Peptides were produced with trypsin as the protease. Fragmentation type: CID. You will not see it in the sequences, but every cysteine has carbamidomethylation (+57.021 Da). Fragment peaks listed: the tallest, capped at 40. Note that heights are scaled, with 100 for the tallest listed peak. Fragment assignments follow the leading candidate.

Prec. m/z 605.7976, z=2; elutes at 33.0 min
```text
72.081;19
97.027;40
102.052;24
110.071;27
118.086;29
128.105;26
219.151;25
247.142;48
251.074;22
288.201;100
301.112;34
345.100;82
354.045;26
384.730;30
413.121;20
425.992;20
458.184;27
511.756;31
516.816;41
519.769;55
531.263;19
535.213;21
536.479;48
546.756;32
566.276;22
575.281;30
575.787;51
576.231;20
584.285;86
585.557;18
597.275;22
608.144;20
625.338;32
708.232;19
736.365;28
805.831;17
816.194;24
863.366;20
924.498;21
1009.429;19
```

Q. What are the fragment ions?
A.
y2+ +IR: 288.201
y5+ +HAE: 625.338
y9++: 519.769
b3+ +[Carbamyl]-EDG: 345.100
b4+ +I: 458.184
y6-NH3+: 736.365
p-NH3++: 597.275
imm(H): 110.071

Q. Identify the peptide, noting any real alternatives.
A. [Carbamyl]-EDGIQHAEIR (0.90)

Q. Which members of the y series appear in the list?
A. y2, y5 and y9.

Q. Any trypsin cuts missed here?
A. It has none.

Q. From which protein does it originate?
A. succinate dehydrogenase (sdhA, I3R8D5), residues 477 to 486.

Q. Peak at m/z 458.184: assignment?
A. The signal at m/z 458.184 corresponds to b4+, namely the first 4 residues (EDGI), charge 1+.